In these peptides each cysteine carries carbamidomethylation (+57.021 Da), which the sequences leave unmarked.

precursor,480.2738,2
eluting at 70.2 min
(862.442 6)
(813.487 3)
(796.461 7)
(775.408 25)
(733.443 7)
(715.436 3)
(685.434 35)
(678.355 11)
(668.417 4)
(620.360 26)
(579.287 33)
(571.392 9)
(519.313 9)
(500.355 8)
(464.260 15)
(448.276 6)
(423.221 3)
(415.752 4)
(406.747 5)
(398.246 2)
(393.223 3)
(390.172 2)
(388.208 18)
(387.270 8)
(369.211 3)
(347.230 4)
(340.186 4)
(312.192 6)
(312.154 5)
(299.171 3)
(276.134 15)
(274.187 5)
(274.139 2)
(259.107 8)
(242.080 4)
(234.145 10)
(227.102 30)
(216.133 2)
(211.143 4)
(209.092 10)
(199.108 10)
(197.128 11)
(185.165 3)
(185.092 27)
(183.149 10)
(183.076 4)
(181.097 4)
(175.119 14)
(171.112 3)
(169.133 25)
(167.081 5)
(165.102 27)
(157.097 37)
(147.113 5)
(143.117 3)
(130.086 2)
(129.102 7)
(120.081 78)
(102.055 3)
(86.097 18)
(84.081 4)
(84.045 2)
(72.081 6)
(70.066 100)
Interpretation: (+27.99)-TPLTATLSK - likely or T(+27.99)PLTATLSK - unlikely
These differ only in where the modification sits.
Source protein: Immunoglobulin heavy constant alpha 1 (IGHA1, P01876); Residues: 213-221; Taxon: Homo sapiens; Neutral mass: 958.533 Da
Peaks accounted for for the leading candidate:
m/z 147.113: y1
m/z 234.145: y2
m/z 347.230: y3
m/z 448.276: y4
m/z 519.313: y5
m/z 620.360: y6
m/z 733.443: y7
m/z 415.752: y8^2+
m/z 227.102: b2
m/z 340.186: b3
m/z 129.102: y1-H2O
m/z 130.086: y1-NH3
m/z 216.133: y2-H2O
m/z 715.436: y7-H2O
m/z 406.747: y8-H2O^2+
m/z 209.092: b2-H2O
m/z 423.221: b4-H2O
m/z 102.055: a1
m/z 199.108: a2
m/z 312.192: a3
m/z 274.139: TAT internal
m/z 70.066: immonium P
m/z 84.081: immonium K-NH3
m/z 86.097: immonium L/I

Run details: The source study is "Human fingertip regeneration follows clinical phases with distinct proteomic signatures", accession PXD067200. Sample organism: Homo sapiens. Experimental condition: material: wound fluid; clinical group: fingertip amputation wound; treatment: silicone finger cap. Enzyme used for proteolysis: trypsin. The experiment used Q Exactive HF as its mass spectrometer.